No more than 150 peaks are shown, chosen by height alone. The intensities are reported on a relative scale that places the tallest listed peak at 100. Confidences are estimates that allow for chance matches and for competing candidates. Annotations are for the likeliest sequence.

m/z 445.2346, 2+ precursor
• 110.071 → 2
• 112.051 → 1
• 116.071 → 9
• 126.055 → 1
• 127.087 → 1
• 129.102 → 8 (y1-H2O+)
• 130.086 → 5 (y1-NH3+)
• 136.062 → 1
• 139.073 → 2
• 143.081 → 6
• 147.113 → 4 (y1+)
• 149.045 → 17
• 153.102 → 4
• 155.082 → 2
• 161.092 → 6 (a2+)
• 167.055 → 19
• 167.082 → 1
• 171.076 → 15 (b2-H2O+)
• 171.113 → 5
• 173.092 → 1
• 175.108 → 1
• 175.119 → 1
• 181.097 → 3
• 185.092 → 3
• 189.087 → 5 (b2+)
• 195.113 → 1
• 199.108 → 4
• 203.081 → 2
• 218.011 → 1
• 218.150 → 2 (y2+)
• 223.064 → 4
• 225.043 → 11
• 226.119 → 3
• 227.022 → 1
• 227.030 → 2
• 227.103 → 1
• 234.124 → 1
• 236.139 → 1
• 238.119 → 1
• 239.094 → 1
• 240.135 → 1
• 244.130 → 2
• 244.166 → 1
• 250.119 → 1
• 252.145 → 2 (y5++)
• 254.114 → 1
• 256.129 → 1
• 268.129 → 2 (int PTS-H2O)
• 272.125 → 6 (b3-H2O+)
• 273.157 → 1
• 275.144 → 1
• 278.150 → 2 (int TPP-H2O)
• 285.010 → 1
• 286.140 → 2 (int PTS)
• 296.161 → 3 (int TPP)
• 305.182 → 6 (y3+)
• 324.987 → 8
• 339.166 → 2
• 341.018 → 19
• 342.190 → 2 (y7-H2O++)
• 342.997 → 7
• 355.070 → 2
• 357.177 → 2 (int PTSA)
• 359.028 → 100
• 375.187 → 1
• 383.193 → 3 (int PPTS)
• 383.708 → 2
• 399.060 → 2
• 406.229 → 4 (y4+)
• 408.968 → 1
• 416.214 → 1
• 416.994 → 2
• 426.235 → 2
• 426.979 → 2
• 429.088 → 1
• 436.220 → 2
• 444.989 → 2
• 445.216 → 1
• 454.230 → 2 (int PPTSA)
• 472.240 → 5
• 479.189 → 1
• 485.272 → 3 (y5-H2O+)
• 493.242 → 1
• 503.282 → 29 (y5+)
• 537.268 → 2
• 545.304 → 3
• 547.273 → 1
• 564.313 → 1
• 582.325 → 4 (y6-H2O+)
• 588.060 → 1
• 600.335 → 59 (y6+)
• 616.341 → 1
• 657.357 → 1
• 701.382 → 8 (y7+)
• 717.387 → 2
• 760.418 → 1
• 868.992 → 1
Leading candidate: STTPPTSAK (0.99)
Elemental formula: C37H64N10O15
Precursor mass error: -0.7 ppm
Share of listed intensity explained: 38%
Protein match: Cullin-4B (CUL4B, Q13620)
Order not shown by the fragments: S1-T2

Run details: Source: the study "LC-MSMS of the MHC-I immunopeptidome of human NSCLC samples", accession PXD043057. The sample was prepared from Homo sapiens. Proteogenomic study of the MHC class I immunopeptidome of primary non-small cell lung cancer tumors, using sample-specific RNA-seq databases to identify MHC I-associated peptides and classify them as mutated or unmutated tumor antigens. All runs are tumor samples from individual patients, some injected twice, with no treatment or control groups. The sample: material: lung tumor tissue; clinical group: non-small cell lung carcinoma; extract: MHC class I immunoprecipitation (W6/32), eluted peptides. Peptides analyzed as is, no protease digest. The data come from orbitrap.